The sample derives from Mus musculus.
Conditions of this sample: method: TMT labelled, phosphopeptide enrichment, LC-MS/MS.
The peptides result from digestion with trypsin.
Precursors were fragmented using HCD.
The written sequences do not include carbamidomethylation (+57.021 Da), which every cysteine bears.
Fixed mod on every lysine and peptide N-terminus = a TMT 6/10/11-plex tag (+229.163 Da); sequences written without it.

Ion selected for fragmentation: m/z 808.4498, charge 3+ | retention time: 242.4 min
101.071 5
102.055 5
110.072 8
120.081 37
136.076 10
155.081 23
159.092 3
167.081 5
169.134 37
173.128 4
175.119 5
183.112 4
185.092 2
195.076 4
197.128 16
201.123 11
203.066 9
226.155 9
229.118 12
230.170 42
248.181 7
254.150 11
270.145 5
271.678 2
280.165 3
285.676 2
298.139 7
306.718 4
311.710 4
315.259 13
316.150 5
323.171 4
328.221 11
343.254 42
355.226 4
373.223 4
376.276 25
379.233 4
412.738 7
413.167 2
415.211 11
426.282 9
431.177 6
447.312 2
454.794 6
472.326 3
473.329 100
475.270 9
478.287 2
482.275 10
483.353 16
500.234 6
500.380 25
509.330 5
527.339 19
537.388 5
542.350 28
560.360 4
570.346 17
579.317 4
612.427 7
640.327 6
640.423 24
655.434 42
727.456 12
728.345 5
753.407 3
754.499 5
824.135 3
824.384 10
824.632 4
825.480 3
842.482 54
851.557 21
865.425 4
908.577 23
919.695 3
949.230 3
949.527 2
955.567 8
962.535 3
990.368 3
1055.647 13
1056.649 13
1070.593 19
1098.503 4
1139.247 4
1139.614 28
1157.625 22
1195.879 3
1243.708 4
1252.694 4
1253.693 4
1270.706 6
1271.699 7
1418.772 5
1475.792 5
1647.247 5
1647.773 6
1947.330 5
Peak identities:
473.329 y(2)
842.482 b(6)
230.170 intact tag
655.434 y(4)-H3PO4
343.254 b(1)
120.081 F immonium
169.134 internal PV-CO
542.350 y(3)-H3PO4
1139.614 b(9)-H2O
376.276 y(1)
640.423 b(4)
908.577 y(7)-H3PO4
155.081 internal GP
1157.625 b(9)
851.557 y(6)-H3PO4
1070.593 b(8)
527.339 b(3)
197.128 internal PV
315.259 a(1)
1056.649 y(8)-H3PO4 isotope
1055.647 y(8)-H3PO4
727.456 b(5)
229.118 internal DL
254.150 internal GPV
328.221 y(4)-H3PO4 2+
201.123 internal SI
426.282 y(6)-H3PO4 2+
475.270 y(6) 2+
203.066 internal SD
955.567 b(7)
612.427 a(4)
1271.699 b(10) isotope
298.139 internal ISD-H2O
640.327 y(3)
454.794 y(7)-H3PO4 2+
500.234 internal PSISD
431.177 internal SDLD
1270.706 b(10)
754.499 y(5)-H3PO4
167.081 internal PS-H2O
509.330 b(3)-H2O
316.150 internal ISD
173.128 internal SI-CO
1253.693 b(10)-H2O isotope
1252.694 b(10)-H2O
183.112 internal SI-H2O
753.407 y(4)
949.527 y(6)
271.678 y(3)-H3PO4 2+
185.092 internal PS
Top hit: LPSISDLDSIFGPVLS[Phospho]PK - 0.99
Mods: phosphorylation on S16
Molecular formula: C103[13C]8H182N21[15N]2O34P
Mass error: +4.5 ppm
Matched intensity: 74%
Backbone bonds with an ion: 14 of 17
From protein: SH3-containing GRB2-like protein 3-interacting protein 1 (Sgip1, Q8VD37)
Location: 285-302
Protein's organism: Mus musculus
Order not shown by the fragments: P2-S3, F11-G12, P13-V14